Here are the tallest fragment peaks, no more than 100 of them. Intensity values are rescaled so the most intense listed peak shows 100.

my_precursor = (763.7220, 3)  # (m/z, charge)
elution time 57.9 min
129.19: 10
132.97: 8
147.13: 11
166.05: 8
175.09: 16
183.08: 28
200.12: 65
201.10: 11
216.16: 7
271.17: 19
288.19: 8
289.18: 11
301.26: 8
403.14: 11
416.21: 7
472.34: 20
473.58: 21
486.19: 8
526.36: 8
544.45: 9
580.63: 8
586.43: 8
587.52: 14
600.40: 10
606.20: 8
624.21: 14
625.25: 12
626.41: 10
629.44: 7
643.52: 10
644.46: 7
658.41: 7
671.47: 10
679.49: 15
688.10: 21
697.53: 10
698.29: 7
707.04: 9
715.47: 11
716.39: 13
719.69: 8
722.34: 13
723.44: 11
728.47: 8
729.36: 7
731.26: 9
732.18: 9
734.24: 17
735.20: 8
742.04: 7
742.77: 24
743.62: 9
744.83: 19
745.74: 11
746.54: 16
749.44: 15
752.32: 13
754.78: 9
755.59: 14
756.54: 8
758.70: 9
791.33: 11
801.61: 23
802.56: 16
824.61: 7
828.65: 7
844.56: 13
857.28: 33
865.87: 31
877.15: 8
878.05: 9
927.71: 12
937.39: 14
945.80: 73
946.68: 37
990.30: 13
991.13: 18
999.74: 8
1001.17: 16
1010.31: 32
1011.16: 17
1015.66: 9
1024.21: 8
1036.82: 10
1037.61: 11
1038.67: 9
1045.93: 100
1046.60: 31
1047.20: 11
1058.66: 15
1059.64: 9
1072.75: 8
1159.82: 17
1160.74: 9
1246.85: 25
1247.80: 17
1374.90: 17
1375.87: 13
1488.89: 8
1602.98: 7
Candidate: AQAEC(+57.02)QNLQSTITEKDALLR
Posterior probability: 99%
Next best: none close
Modified residues: carbamidomethylation on C5
Elemental formula: C94H161N29O35S
Error: +0.5 ppm
Intensity explained: 45%
Backbone bonds with an ion: 16 of 19
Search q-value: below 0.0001
Ions assigned: 175.09 y1, 200.12 b2, 271.17 b3, 288.19 y2, 472.34 y4, 473.58 y8²⁺, 580.63 y10²⁺, 587.52 y5, 624.21 y11²⁺, 671.47 b6-NH3, 688.10 y12²⁺, 697.53 y6-H2O or y18³⁺, 715.47 y6, 744.83 y13²⁺, 801.61 y14²⁺, 844.56 y7, 865.87 y15²⁺, 927.71 y8-H2O, 945.80 y8 or y16²⁺, 1010.31 y17²⁺, 1045.93 y18²⁺, 1058.66 y9, 1059.64 y9+i, 1159.82 y10, 1160.74 y10+i, 1246.85 y11, 1247.80 y11+i, 1374.90 y12, 1375.87 y12+i

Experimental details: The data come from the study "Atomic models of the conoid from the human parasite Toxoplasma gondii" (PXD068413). The specimen is from Toxoplasma gondii. Digestion of the proteins employed trypsin. The mass spectrometer was Orbitrap Eclipse. Fragment masses are of low resolution, good to about 0.5 m/z.